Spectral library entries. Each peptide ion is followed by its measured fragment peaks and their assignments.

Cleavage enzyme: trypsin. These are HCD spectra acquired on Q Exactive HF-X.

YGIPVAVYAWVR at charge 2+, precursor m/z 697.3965
101.072 , 3
110.073 , 4
117.842 , 5
120.083 , 20
129.104 , 11
130.088 , 4
132.104 , 5
133.088 , 6
136.078 , 20 "Y immonium"
143.120 , 6
147.115 , 9
155.120 , 4
157.136 , 5
166.088 , 15
169.136 , 58
171.115 , 4
175.089 , 16
175.121 , 9 "y1+"
183.116 , 4
185.131 , 5
185.167 , 7
187.147 , 3
197.131 , 37
200.203 , 5
201.126 , 14
203.124 , 6
211.146 , 5
213.163 , 4
215.141 , 11
219.152 , 5
221.095 , 28 "b2+"
229.122 , 5
229.158 , 12
230.086 , 4
231.119 , 5
242.152 , 4
243.137 , 9
244.096 , 5
247.115 , 9
249.164 , 4
256.170 , 4
268.169 , 27 "int. GIP"
284.201 , 8
300.926 , 20
302.137 , 11
326.173 , 3
334.181 , 4 "b3+"
339.243 , 8
355.238 , 31
367.238 , 14 "int. GIPV"
369.099 , 5
369.255 , 14
389.243 , 4
396.193 , 4
398.289 , 4
419.169 , 7
419.234 , 5
441.333 , 6
460.273 , 6 "y3+"
463.190 , 5
466.771 , 4
467.230 , 14
468.325 , 6
469.326 , 10
502.308 , 4
530.808 , 46 "y9++"
536.327 , 4
546.267 , 3
564.810 , 7
573.819 , 3
621.381 , 4
694.376 , 39 "y5+"
722.398 , 7
733.429 , 4
735.427 , 4
774.444 , 7
787.428 , 4
793.444 , 38 "y6+"
794.437 , 20
846.503 , 5
849.517 , 4
864.484 , 87 "y7+"
906.511 , 4
907.512 , 5
914.473 , 4
932.533 , 23
944.549 , 9
963.550 , 19 "y8+"
964.538 , 10
975.539 , 4
976.549 , 6
977.557 , 9
1060.606 , 100 "y9+"
1065.566 , 5
1090.656 , 4
1091.643 , 7
1116.594 , 7
1148.598 , 12
1150.593 , 7
1230.709 , 4 "y11+"
Conf.: 0.99

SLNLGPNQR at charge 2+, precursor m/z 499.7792
102.057 , 2
110.073 , 2
120.083 , 7
128.109 , 2
129.104 , 21
130.067 , 6
130.088 , 3
136.078 , 4
143.120 , 2 "int. LG-CO"
147.115 , 8
155.120 , 3
159.094 , 2
167.084 , 4
169.063 , 2
170.062 , 26
171.115 , 2 "int. LG"
173.131 , 88 "a2+"
175.121 , 12 "y1+"
183.115 , 4 "b2-H2O+"
185.167 , 5
186.091 , 3
187.110 , 12
195.079 , 4
196.063 , 2
200.142 , 23 "int. LN-CO"
201.126 , 29 "b2+"
211.111 , 2
211.147 , 2
213.090 , 2
213.127 , 2
213.163 , 2
215.106 , 2
215.143 , 2
228.137 , 15 "int. LN"
240.137 , 3
242.190 , 2
243.137 , 2
247.126 , 1
257.644 , 3 "y4++"
259.076 , 6
270.150 , 2
276.161 , 2
285.160 , 2 "int. NLG"
286.154 , 3 "y5++"
287.176 , 2 "a3+"
289.137 , 12
297.162 , 2 "b3-H2O+"
300.931 , 2
303.181 , 2 "y2+"
315.170 , 29 "b3+"
316.178 , 3
317.134 , 7
328.100 , 3
338.187 , 19
342.698 , 2 "y6++"
344.143 , 4
346.113 , 6
347.690 , 2
353.225 , 2
369.218 , 2
371.141 , 2
372.187 , 2
378.732 , 2
386.245 , 2
397.182 , 4
400.202 , 2 "y3-NH3+"
400.262 , 3 "a4+"
413.193 , 2
417.226 , 2 "y3+"
428.259 , 3 "b4+"
435.249 , 6
440.257 , 2
453.216 , 4
456.324 , 6
472.205 , 2
472.283 , 2
482.268 , 4
490.777 , 2 "p-H2O++"
491.268 , 2 "p-NH3++"
497.252 , 3 "y4-NH3+"
514.280 , 35 "y4+"
524.253 , 10
554.273 , 5 "y5-NH3+"
571.302 , 100 "y5+"
624.307 , 2
633.312 , 2
637.351 , 3
684.388 , 28 "y6+"
694.372 , 5
700.433 , 3
724.373 , 12
756.466 , 2
781.406 , 14 "y7-NH3+"
782.424 , 4
783.333 , 5
798.432 , 46 "y7+"
809.404 , 2
814.478 , 2
886.416 , 2
922.494 , 3
Conf.: 0.99

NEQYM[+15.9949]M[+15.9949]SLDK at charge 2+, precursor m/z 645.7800
101.073 , 16 "Q immonium"
102.057 , 6 "E immonium"
110.073 , 5
129.068 , 4
129.104 , 59 "y1-H2O+"
130.088 , 12 "y1-NH3+"
136.078 , 10 "Y immonium"
147.115 , 36 "y1+"
175.122 , 14
181.063 , 6
183.151 , 31
199.074 , 12
199.183 , 15
204.136 , 10
211.147 , 30
216.101 , 31 "a2+"
216.749 , 4
216.773 , 7
217.227 , 5
226.086 , 15 "b2-H2O+"
226.122 , 4
227.069 , 4 "b2-NH3+"
227.178 , 6
240.101 , 6
244.096 , 23 "b2+"
248.164 , 9
249.102 , 5
261.124 , 6
262.143 , 16 "y2+"
263.074 , 6
270.111 , 5
278.159 , 6
287.177 , 4
288.177 , 4
288.210 , 4
300.943 , 16
305.186 , 70
319.166 , 4
340.192 , 27
349.199 , 4
354.144 , 5 "b3-H2O+"
355.129 , 7 "b3-NH3+"
369.182 , 8
372.156 , 15 "b3+"
375.231 , 6 "y3+"
393.230 , 6
397.214 , 13
398.214 , 23
416.219 , 19
417.222 , 27
418.207 , 6
434.231 , 52
435.234 , 100
453.256 , 5
459.273 , 8
460.209 , 5 "y7++"
462.264 , 10 "y4+"
471.271 , 14
480.253 , 8
481.257 , 26
483.229 , 6
483.728 , 8
498.261 , 15
499.266 , 46
504.265 , 5
515.229 , 8 "y8-H2O++"
516.274 , 8
517.275 , 28
523.239 , 7
523.735 , 7
547.326 , 4
548.321 , 26
557.295 , 4
558.305 , 10
571.242 , 4
589.284 , 5
601.351 , 4
609.298 , 8 "y5+"
610.323 , 4
619.747 , 4
627.363 , 100
636.818 , 5
637.318 , 7
692.339 , 12 "y6-CH4SO+"
756.333 , 18 "y6+"
757.346 , 4
791.407 , 6
798.357 , 7
855.405 , 25 "y7-CH4SO+"
919.399 , 21 "y7+"
929.457 , 8
930.471 , 4
935.422 , 7
937.407 , 4
966.449 , 9
983.461 , 11 "y8-CH4SO+"
1030.442 , 10 "y8-NH3+"
1047.456 , 16 "y8+"
1049.444 , 13
1186.489 , 5
Conf.: 0.99